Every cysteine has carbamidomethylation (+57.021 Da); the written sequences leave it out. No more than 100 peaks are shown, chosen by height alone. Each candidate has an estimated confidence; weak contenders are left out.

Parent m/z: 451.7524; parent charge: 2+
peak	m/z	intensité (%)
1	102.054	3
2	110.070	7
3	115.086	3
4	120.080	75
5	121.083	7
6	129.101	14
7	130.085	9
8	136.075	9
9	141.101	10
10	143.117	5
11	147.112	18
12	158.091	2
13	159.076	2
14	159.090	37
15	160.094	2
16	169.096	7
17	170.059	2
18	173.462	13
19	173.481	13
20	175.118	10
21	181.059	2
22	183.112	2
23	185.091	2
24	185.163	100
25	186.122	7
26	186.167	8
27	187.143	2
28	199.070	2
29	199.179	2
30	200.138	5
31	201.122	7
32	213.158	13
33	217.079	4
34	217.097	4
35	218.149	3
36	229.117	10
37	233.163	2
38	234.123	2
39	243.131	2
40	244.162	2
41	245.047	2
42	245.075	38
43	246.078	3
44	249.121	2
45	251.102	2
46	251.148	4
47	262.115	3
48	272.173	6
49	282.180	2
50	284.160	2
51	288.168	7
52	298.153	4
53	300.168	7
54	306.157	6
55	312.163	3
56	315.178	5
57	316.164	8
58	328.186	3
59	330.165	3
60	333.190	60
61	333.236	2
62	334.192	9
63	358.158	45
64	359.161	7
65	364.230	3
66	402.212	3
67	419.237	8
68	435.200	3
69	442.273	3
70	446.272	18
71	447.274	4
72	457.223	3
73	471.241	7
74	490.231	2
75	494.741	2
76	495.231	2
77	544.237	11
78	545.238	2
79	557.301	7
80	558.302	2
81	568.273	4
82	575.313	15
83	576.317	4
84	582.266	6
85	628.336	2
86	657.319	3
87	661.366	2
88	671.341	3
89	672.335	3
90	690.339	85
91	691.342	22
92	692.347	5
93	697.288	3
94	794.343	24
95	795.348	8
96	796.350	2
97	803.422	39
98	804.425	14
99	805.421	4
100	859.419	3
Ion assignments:
ion	m/z
y1 +K	147.11
y2 +W	333.19
y3 +L	446.27
y4 +E	575.31
y5 +D	690.34
y6 +I	803.42
y6++	402.21
b2 +VI	213.16
b3 +D	328.19
b4 +E	457.22
y1-H2O	129.10
y1-NH3	130.09
y2-H2O	315.18
y2-NH3	316.16
y4-H2O	557.30
y5-H2O	672.34
a2	185.16
internal ID-CO	201.12
internal DE-CO	217.08
internal ID	229.12
internal EL	243.13
internal DE	245.08
internal LW-CO	272.17
internal LW	300.17
internal IDE	358.16
internal IDEL	471.24
internal DELW	544.24
immonium E	102.05
immonium W	159.09
immonium W iso1	160.09
a2 iso1	186.17
internal DE iso1	246.08
y2 iso1	334.19
internal IDE iso1	359.16
y3 iso1	447.27
internal DELW iso1	545.24
y4-H2O iso1	558.30
y4 iso1	576.32
y5 iso1	691.34
y5 iso2	692.35
y6 iso1	804.43
Best match: VIDELWK [0.99]
Mods: none
Elemental formula: C43H67N9O12
Calculated mass: 901.4909 Da
Intensity explained: 67%
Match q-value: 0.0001
Order not shown by the fragments: none

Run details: Sample organism: Labeo rohita. SDS lysis, FASP trypsin digestion, C18 tip cleanup; 1 ug peptides on Easy-nLC 1200 with Orbitrap Fusion, 120 min gradient, DDA, label-free quantification. The sample: material: intestine tissue; treatment: vehicle (PBS injection); time: 48 hours post infection. The protease used was trypsin. Peptides were fragmented with HCD and the spectra were recorded on Orbitrap Fusion.